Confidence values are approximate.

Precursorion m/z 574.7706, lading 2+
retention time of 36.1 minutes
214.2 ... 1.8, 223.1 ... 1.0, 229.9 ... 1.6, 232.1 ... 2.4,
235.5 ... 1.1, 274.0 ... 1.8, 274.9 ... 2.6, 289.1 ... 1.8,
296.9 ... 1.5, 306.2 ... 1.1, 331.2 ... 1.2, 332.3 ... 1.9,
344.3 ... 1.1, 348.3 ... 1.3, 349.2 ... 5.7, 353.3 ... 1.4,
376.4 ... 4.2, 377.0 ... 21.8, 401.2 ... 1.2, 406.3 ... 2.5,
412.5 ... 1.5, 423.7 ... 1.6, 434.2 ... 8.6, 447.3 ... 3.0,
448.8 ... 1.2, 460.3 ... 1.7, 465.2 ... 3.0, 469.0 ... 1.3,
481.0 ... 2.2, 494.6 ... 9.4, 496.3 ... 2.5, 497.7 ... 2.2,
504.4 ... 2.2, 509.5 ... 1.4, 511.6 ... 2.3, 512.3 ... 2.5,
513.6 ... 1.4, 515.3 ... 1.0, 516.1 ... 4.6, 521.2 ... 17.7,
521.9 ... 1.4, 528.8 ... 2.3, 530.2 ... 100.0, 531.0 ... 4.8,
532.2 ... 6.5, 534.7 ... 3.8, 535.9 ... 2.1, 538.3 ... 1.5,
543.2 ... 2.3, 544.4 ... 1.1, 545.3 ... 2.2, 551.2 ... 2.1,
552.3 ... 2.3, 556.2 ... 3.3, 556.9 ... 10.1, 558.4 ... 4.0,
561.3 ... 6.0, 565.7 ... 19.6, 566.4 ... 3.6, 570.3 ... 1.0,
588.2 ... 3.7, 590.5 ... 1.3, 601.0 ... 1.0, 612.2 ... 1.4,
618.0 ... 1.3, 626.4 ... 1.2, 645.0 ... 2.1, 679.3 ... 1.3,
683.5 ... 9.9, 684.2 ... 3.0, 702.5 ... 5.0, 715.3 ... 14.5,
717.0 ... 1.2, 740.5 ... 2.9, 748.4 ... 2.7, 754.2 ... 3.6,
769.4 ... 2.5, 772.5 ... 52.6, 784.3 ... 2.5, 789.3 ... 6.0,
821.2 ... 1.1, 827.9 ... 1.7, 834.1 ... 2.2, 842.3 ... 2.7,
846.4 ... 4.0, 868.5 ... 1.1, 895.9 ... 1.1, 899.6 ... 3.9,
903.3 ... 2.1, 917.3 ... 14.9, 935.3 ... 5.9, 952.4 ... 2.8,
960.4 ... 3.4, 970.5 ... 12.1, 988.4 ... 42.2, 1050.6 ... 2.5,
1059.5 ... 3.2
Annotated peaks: 232.1: y(3), 447.3: y(6), 561.3: y(8), 715.3: y(10), 772.5: y(11), 935.3: y(12), 377.0: b(4), 434.2: b(5), 588.2: b(7), 789.3: b(10), 846.4: b(11), 917.3: b(12), 988.4: b(13), 1059.5: b(14), 543.2: y(8)-18, 754.2: y(11)-18, 684.2: b(9)-18, 970.5: b(13)-18, 349.2: a(4), 406.3: a(5), 565.7: precursor-18^2
Putative peptide: GVGYGPGGGSGAAAA [almost certain, 99%]
Chemical formula: C48H73N15O18
Matched intensity: 44%
Bond coverage: 10 of 14
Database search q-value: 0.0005
Source protein: Major ampullate spidroin 3B variant 1 (MaSp3B1, A0A8X6QY90)
Protein positions: 442-456
Precursor neutral mass: 1147.527 Da
Residues the ladder does not order: G1-G3, P6-G7

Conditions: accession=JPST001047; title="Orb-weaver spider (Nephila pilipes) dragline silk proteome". Sampled organism(s): Nephila pilipes. Sample details: material: dragline silk. The proteins underwent trypsin digestion. What were the spectra measured on? LTQ Orbitrap. Fragment masses are of low resolution, good to about 0.5 m/z.